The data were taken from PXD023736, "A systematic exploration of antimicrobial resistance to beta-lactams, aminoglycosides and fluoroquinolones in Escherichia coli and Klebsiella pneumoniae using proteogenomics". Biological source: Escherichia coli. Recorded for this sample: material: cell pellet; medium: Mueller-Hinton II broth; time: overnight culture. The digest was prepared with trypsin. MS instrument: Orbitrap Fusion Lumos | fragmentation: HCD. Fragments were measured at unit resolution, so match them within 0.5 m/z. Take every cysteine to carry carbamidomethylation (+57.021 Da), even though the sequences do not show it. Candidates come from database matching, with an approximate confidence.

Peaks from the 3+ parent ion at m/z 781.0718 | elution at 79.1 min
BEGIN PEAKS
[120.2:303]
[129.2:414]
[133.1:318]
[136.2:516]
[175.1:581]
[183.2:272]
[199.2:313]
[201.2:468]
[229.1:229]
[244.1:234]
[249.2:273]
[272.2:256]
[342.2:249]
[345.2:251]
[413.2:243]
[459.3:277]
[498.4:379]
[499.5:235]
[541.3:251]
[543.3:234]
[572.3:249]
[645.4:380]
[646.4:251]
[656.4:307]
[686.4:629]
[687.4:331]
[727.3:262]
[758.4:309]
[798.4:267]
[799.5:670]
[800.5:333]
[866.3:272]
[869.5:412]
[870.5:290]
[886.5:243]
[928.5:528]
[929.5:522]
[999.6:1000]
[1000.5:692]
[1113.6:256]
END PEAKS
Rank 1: ADDKLIAAAEACIAELNLNAVR - 90%
Mods: only the fixed ones | Precursor mass error: -7.3 ppm | Explained intensity: 54% | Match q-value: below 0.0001 | Protein match: 5'-methylthioadenosine/S-adenosylhomocysteine nucleosidase (mtnN, P0AF14) | Measured neutral mass: 2340.194 Da | Order not fixed by the main ion series: A1-L5, E10-I13, A20-V21
Annotation: 175.1 (y1), 272.2 (b5++), 345.2 (y3), 413.2 (b4-NH3), 459.3 (y4), 543.3 (b5), 572.3 (y5), 656.4 (b6), 686.4 (y6), 687.4 (y6 iso1), 727.3 (b7), 798.4 (b8), 799.5 (y7), 800.5 (y7 iso1), 869.5 (b9), 870.5 (b9 iso1), 928.5 (y8), 999.6 (y9), 1000.5 (y9 iso1)